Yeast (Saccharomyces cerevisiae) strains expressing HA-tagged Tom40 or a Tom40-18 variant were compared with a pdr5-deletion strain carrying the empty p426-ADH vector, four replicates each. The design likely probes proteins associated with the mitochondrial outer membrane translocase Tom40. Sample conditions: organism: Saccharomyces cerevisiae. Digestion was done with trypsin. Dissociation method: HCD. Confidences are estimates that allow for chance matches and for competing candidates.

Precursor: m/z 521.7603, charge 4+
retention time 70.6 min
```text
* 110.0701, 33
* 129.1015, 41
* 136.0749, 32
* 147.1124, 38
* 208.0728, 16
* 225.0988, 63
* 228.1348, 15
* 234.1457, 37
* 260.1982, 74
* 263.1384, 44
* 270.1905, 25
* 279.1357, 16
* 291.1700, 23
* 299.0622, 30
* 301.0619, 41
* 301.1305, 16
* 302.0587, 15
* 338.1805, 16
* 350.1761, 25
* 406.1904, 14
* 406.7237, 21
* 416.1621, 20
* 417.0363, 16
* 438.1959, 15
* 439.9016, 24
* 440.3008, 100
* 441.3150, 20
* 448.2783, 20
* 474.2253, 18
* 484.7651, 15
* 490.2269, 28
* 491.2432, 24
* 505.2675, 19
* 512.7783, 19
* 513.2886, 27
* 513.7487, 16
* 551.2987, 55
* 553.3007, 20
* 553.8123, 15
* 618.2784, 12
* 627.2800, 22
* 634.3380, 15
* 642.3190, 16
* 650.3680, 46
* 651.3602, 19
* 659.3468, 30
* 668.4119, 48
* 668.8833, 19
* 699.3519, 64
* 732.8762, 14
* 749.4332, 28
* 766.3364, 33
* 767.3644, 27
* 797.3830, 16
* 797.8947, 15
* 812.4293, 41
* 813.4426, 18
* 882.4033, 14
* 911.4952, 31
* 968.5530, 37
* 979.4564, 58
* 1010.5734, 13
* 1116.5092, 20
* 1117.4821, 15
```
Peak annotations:
H immonium 110.0701
y1-H2O 129.1015
Y immonium 136.0749
y1 147.1124
y2 234.1457
b2 270.1905
b11+++ 439.9016
b4 440.3008
y4-NH3 474.2253
b8++ 484.7651
y8++ 490.2269
y4 491.2432
b9++ 553.3007
y10-H2O++ 618.2784
y10++ 627.2800
b11++ 659.3468
b6 668.4119
b12++ 732.8762
y12++ 766.3364
y6 767.3644
b13++ 797.3830
y9 1116.5092
Suggested sequence: RIIGLDYHHPDFEQESK
Estimated confidence: firm
Mass error: -0.1 ppm | Explained intensity: 37% | Bonds covered: 12 of 16 | Order taken from the database: R1-I2, I3-G4, P10-D11, Q14-E15